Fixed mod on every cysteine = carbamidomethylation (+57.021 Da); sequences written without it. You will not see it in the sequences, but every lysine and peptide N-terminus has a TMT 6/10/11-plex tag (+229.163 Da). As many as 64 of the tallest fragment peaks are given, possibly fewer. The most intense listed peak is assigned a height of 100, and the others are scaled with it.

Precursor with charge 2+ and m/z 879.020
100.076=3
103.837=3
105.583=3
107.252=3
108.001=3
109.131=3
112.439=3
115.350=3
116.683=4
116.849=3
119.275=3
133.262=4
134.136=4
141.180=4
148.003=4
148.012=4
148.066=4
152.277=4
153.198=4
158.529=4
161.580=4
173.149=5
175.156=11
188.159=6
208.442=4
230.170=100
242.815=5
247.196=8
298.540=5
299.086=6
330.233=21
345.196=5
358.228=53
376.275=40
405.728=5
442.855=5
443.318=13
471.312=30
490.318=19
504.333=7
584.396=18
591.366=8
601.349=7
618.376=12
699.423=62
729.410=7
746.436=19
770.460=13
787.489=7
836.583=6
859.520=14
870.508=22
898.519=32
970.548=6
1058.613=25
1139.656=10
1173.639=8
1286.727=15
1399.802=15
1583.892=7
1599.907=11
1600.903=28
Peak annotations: y1 = 376.275, y2 = 490.318, y3 = 618.376, y4 = 746.436, y5 = 859.520, y7 = 1058.613, y8 = 1173.639, y9 = 1286.727, y10 = 1399.802, b1 = 358.228, b2 = 471.312, b3 = 584.396, b4 = 699.423, b5 = 770.460, b6 = 898.519, b8 = 1139.656, y3-NH3 = 601.349, y4-NH3 = 729.410, y6-NH3 = 970.548, a1 = 330.233, a2 = 443.318, precursor-NH3^2 = 870.508, cleaved tag = 230.170
Top hit: QLLDAQLQQNK, 99%
Molecular formula: C71[13C]8H135N19[15N]2O23
Bonds covered: 10 of 10
Protein match: Golgb1 protein (Golgb1, B2RWW2)
Protein's organism: Mus musculus

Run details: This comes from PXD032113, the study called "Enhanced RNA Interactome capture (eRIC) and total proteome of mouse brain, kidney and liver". The sample under study is from Mus musculus. Sample conditions: strain: C57BL/6J; genotype: wild type. Digestion enzyme: trypsin. Analysis was carried out on Orbitrap Fusion Lumos.